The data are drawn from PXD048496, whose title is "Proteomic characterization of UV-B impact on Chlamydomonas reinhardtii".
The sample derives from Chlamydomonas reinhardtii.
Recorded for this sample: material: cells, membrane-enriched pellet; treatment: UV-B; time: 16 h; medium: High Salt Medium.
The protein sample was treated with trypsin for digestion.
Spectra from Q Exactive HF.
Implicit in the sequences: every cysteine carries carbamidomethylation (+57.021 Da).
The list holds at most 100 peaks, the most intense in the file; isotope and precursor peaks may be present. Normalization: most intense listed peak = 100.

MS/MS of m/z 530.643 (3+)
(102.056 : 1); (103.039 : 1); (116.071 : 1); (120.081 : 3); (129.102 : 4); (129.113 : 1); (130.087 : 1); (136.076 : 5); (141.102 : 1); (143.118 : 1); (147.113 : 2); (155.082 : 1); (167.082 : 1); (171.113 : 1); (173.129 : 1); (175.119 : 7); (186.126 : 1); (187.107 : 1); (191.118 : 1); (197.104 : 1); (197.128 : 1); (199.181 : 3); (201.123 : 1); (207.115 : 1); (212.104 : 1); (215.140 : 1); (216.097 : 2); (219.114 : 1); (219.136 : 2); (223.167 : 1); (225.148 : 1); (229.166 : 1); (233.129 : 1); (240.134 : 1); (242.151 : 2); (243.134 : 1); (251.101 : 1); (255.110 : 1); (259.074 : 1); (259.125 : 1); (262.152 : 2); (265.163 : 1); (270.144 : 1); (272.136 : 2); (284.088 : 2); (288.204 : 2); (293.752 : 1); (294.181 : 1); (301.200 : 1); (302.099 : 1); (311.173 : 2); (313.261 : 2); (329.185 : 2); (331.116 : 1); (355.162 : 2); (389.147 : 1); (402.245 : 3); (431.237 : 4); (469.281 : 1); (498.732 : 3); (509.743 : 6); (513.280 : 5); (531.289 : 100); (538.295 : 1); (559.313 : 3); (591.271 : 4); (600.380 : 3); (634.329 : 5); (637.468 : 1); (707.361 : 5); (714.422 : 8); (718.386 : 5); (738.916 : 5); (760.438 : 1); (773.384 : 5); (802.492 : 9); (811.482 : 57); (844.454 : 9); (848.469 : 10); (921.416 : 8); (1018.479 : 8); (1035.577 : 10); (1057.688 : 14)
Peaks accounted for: 175.119 = y1, 288.204 = y2, 402.245 = y3, 600.380 = y5, 714.422 = y6, 811.482 = y7, 1035.577 = y9, 738.916 = y13++, 199.181 = a2, 311.173 = int PNV, 129.113 = imm(R)
Peptide call: ILSQLSHPNVVNLR
Confidence: 0.99
Competing matches: -
Mods: none
Matched intensity: 28%
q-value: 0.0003
Protein match: Protein kinase domain-containing protein (CHLRE_08g385850v5, A0A2K3DIE2)
Residues: 92-105
Neutral mass: 1588.907 Da
Residues whose order the peaks leave open: L2-L5, S6-H7